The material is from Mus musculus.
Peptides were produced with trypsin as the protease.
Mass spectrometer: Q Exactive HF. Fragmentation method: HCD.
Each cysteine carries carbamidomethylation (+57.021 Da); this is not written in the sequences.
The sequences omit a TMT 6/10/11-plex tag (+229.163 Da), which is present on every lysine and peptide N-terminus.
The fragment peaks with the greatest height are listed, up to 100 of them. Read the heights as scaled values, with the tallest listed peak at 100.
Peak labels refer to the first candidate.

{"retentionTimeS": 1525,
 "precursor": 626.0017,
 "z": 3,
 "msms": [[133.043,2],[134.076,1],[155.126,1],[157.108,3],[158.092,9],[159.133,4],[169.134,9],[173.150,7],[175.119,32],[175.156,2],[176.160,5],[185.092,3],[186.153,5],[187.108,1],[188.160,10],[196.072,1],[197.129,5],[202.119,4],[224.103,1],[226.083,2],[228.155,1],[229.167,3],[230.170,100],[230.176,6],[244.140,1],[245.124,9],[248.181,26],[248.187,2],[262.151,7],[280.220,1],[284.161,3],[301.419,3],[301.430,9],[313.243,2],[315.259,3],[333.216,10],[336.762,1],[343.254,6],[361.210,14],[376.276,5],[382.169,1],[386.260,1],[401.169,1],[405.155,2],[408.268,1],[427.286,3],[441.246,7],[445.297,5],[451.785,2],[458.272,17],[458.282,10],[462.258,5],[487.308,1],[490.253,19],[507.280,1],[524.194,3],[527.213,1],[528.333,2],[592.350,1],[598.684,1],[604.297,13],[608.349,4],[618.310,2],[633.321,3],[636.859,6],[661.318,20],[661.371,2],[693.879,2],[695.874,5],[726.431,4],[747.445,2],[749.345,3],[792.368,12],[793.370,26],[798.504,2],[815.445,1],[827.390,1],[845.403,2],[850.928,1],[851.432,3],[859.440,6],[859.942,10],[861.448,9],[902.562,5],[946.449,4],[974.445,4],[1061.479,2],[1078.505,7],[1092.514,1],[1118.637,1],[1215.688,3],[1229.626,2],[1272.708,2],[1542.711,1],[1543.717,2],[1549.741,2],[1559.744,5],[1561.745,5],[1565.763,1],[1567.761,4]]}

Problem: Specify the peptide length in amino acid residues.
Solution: The peptide is 13 residues long.

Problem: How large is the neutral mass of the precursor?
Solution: Neutral mass: 1874.983 Da; formula: (m/z − 1.00728) × 3.

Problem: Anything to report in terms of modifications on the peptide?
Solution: None.

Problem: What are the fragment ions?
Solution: 175.119 [y(1)] | 262.151 [y(2)] | 458.272 [y(4)] | 408.268 [y(5)(2+)] | 902.562 [y(6)] | 451.785 [y(6)(2+)] | 1118.637 [y(8)] | 1215.688 [y(9)] | 608.349 [y(9)(2+)] | 1272.708 [y(10)] | 636.859 [y(10)(2+)] | 693.879 [y(11)(2+)] | 361.210 [b(1)] | 490.253 [b(2)] | 604.297 [b(3)] | 661.318 [b(4)] | 845.403 [b(6)] | 974.445 [b(7)] | 1061.479 [b(8)] | 157.108 [y(1)-H2O] | 158.092 [y(1)-NH3] | 244.140 [y(2)-H2O] | 245.124 [y(2)-NH3] | 441.246 [y(4)-NH3] | 798.504 [y(5)-NH3] | 827.390 [b(6)-H2O] | 333.216 [a(1)] | 462.258 [a(2)] | 633.321 [a(4)] | 946.449 [a(7)] | 284.161 [PVS internal] | 401.169 [PSES internal] | 661.371 [SESK internal] | 230.170 [whole tag]

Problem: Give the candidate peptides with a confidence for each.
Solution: MENGPSESKPVSR [90%]

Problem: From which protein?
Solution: DmX-like protein 2 (Dmxl2, Q8BPN8), residues 1930 to 1942.

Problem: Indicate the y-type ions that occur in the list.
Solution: y1, y2, y4, y5, y6, y8, y9, y10 and y11.